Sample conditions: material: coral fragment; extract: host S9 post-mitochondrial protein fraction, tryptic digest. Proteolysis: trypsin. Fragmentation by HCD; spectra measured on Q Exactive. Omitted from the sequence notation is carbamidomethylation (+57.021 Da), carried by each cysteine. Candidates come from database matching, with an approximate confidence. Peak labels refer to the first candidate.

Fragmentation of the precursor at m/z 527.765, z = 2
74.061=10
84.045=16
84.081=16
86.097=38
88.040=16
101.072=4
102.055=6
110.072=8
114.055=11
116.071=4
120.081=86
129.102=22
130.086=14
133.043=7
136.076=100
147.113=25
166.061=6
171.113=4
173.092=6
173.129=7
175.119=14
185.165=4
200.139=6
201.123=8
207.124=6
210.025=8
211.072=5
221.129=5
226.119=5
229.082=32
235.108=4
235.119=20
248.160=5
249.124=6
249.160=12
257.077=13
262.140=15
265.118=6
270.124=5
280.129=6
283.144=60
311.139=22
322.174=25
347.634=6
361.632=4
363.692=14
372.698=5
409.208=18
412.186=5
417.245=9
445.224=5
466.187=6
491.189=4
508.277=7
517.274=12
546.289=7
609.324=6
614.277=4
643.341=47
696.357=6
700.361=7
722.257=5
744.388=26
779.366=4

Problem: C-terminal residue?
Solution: Arginine [R].

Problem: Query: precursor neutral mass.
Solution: The neutral mass is 1053.515 Da, from (m/z − 1.00728) × 2.

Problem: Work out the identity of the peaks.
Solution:
74.061  imm(T)
84.045  imm(E-H2O)
86.097  imm(L/I)
102.055  imm(E)
120.081  imm(F)
136.076  imm(Y)
175.119  y1
265.118  internal YT
283.144  a2
311.139  b2
322.174  y5²⁺
363.692  y6-H2O²⁺
372.698  y6²⁺
412.186  b3
417.245  y3
445.224  y7-H2O²⁺
546.289  y4
643.341  y5
744.388  y6

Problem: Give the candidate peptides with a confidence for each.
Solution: FYTPEIER
Conf.: probable

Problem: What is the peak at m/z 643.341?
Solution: The peak at m/z 643.341 is y5: the last 5 residues (PEIER), charge 1+.

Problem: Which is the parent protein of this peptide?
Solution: Class II aldolase/adducin N-terminal domain-containing protein (PLOB_00030445, A0ABN8NVV3), residues 399 to 406.

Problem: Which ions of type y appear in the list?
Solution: y1, y3, y4, y5 and y6.